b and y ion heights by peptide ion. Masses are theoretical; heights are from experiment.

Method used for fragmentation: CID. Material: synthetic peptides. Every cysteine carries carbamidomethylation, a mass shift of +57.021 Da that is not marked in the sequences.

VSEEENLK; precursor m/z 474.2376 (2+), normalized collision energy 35
761.368|1000 (y(6))
848.400|470 (y(7))
632.325|350 (y(5))
187.108|250 (b(2))
503.282|160 (y(4))
424.703|140 (y(7)^2)
445.193|110 (b(4))
374.240|80 (y(3))
381.187|80 (y(6)^2)
260.197|40 (y(2))
147.113|30 (y(1))
574.235|30 (b(5))
801.362|30 (b(7))
316.150|20 (b(3))
688.278|10 (b(6))

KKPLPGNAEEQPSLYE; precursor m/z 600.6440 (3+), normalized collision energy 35
826.936|1000 (b(15)^2)
745.404|760 (b(14)^2)
311.124|120 (y(2))
688.862|50 (b(13)^2)
736.351|40 (y(6))
608.293|30 (y(5))
467.334|10 (b(4))
532.790|10 (b(10)^2)

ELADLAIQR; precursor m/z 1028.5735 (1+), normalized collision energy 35
600.383|1000 (y(5))
899.531|160 (y(8))
613.319|50 (b(6))
715.410|40 (y(6))
487.299|30 (y(4))
726.403|20 (b(7))
786.447|20 (y(7))
542.282|10 (b(5))

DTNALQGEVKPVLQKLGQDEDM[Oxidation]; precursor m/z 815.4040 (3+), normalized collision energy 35
901.454|1000 (y(16)^2)
965.483|620 (y(17)^2)
1022.025|560 (y(18)^2)
694.840|300 (y(12)^2)
758.887|280 (y(13)^2)
1140.079|280 (b(21)^2)
867.991|230 (b(16)^2)
960.531|200 (b(18)^2)
1082.566|190 (b(20)^2)
1057.544|170 (y(19)^2)
515.246|160 (b(5))
402.162|150 (b(4))
928.437|150 (b(9))
710.230|120 (y(6))
1114.565|120 (y(20)^2)
643.305|100 (b(6))
747.402|100 (b(14)^2)
896.502|90 (b(17)^2)
683.372|80 (b(13)^2)
951.409|80 (y(8))
525.150|70 (y(4))
823.314|70 (y(7))
596.779|60 (y(10)^2)
626.830|50 (b(12)^2)
653.208|50 (y(5))
700.326|50 (b(7))
872.943|50 (y(15)^2)
1018.045|50 (b(19)^2)
1056.532|50 (b(10))
1079.467|50 (y(9))
331.125|40 (b(3))
540.237|40 (y(9)^2)
1192.551|40 (y(10))
1388.673|40 (y(12))
281.080|30 (y(2))
829.369|30 (b(8))
1252.653|30 (b(12))
410.123|20 (y(3))
528.770|20 (b(10)^2)
808.422|20 (y(14)^2)
1365.737|20 (b(13))
1493.796|20 (b(14))
577.296|10 (b(11)^2)

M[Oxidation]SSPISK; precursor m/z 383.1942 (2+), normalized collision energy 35
234.145|1000 (y(2))
531.314|950 (y(5))
235.075|840 (b(2))
444.282|730 (y(4))
532.244|450 (b(5))
618.346|400 (y(6))
619.276|260 (b(6))
147.113|250 (y(1))
347.229|180 (y(3))
322.107|140 (b(3))
419.159|130 (b(4))
222.644|30 (y(4)^2)
266.160|30 (y(5)^2)
309.676|30 (y(6)^2)

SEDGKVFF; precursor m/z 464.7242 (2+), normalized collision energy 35
712.366|1000 (y(6))
217.082|410 (b(2))
763.362|350 (b(7))
166.086|160 (y(1))
597.340|140 (y(5))
313.155|100 (y(2))
616.294|100 (b(6))
332.109|80 (b(3))
382.185|40 (b(7)^2)
517.225|40 (b(5))
412.223|30 (y(3))
421.208|20 (y(7)^2)
540.318|10 (y(4))

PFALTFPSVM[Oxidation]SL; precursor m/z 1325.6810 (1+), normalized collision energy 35
649.323|1000 (y(6))
1194.586|560 (b(11))
796.391|370 (y(7))
677.366|180 (b(6))
960.519|180 (b(9))
1081.560|150 (y(10))
897.439|140 (y(8))
1010.523|120 (y(9))
1107.554|110 (b(10))
861.451|60 (b(8))
1228.628|50 (y(11))
774.419|30 (b(7))
429.250|20 (b(4))
465.238|20 (y(4))
530.297|10 (b(5))

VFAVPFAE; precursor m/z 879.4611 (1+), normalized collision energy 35
463.219|1000 (y(4))
732.408|280 (b(7))
633.324|100 (y(6))
562.287|80 (y(5))
661.371|50 (b(6))
417.250|30 (b(4))
318.181|10 (b(3))
514.302|10 (b(5))

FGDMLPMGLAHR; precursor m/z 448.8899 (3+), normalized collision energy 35
599.297|1000 (y(11)^2)
570.786|880 (y(10)^2)
391.211|670 (y(7)^2)
553.320|170 (y(5))
781.414|160 (y(7))
383.215|150 (y(3))
513.273|150 (y(9)^2)
205.097|120 (b(2))
320.124|120 (b(3))
564.249|110 (b(5))
312.178|60 (y(2))
661.301|60 (b(6))
684.361|60 (y(6))
277.164|50 (y(5)^2)
849.363|40 (b(8))
175.119|30 (y(1))
496.299|30 (y(4))
248.653|20 (y(4)^2)
342.684|20 (y(6)^2)
585.775|20 (b(11)^2)

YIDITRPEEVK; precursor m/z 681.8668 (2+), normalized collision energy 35
1117.552|1000 (b(9))
1086.579|650 (y(9))
858.468|410 (y(7))
1216.621|410 (b(10))
601.319|350 (y(5))
762.414|310 (b(6))
486.280|250 (y(8)^2)
246.181|240 (y(2))
392.182|240 (b(3))
543.793|220 (y(9)^2)
988.510|220 (b(8))
859.467|210 (b(7))
971.552|180 (y(8))
757.420|140 (y(6))
600.335|110 (y(10)^2)
277.155|100 (b(2))
375.224|60 (y(3))
559.280|30 (b(9)^2)
606.313|30 (b(5))
608.814|30 (b(10)^2)
1199.663|30 (y(10))
505.266|20 (b(4))

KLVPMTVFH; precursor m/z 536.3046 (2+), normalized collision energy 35
731.354|1000 (y(6))
830.423|280 (y(7))
341.255|270 (b(3))
943.507|230 (y(8))
916.532|200 (b(8))
303.145|70 (y(2))
769.464|70 (b(7))
242.186|40 (b(2))
366.181|40 (y(6)^2)
156.077|30 (y(1))
503.261|30 (y(4))
634.302|30 (y(5))
285.178|20 (b(5)^2)
402.214|20 (y(3))
415.715|20 (y(7)^2)
569.348|20 (b(5))
670.396|20 (b(6))

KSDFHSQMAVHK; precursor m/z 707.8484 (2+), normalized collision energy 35
634.796|1000 (b(11)^2)
643.801|969 (y(11)^2)
1131.525|531 (b(10))
800.408|344 (y(7))
615.289|219 (b(5))
1084.536|219 (y(9))
937.467|156 (y(8))
1032.457|156 (b(9))
542.771|125 (y(9)^2)
284.172|94 (y(2))
585.318|94 (y(5))
600.285|94 (y(10)^2)
1268.584|94 (b(11))
1286.595|94 (y(11))
331.161|62 (b(3))
383.240|62 (y(3))
454.277|62 (y(4))
478.230|62 (b(4))
961.420|62 (b(8))
469.237|31 (y(8)^2)
830.379|31 (b(7))

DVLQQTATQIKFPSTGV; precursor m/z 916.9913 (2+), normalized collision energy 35
735.404|1000 (y(7))
1098.579|750 (b(10))
1373.742|620 (b(12))
460.240|400 (y(5))
848.488|390 (y(8))
607.309|320 (y(6))
1077.594|180 (y(10))
985.495|170 (b(9))
858.452|110 (b(16)^2)
976.546|110 (y(9))
1226.674|110 (b(11))
756.389|100 (b(7))
829.941|100 (b(15)^2)
857.436|100 (b(8))
1148.631|100 (y(11))
809.944|90 (y(15)^2)
753.402|70 (y(14)^2)
1249.679|70 (y(12))
1377.737|50 (y(13))
685.352|40 (b(6))
584.304|30 (b(5))
456.245|20 (b(4))
779.417|20 (b(14)^2)
1557.827|20 (b(14))
276.155|10 (y(3))
328.187|10 (b(3))
859.478|10 (y(16)^2)

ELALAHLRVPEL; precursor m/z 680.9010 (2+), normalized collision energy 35
615.354|1000 (b(11)^2)
1003.605|880 (b(9))
863.510|730 (y(7))
613.367|520 (y(5))
934.547|510 (y(8))
358.197|430 (y(3))
726.451|390 (y(6))
559.838|310 (y(10)^2)
635.351|310 (b(6))
748.435|290 (b(7))
616.380|280 (y(11)^2)
904.536|220 (b(8))
524.319|210 (y(9)^2)
467.777|160 (y(8)^2)
1047.631|160 (y(9))
432.259|150 (y(7)^2)
550.832|150 (b(10)^2)
314.171|130 (b(3))
457.266|130 (y(4))
243.134|110 (b(2))
1118.668|110 (y(10))
502.306|80 (b(9)^2)
452.772|70 (b(8)^2)
498.292|70 (b(5))
1100.657|70 (b(10))
427.255|60 (b(4))
261.145|20 (y(2))
1229.700|10 (b(11))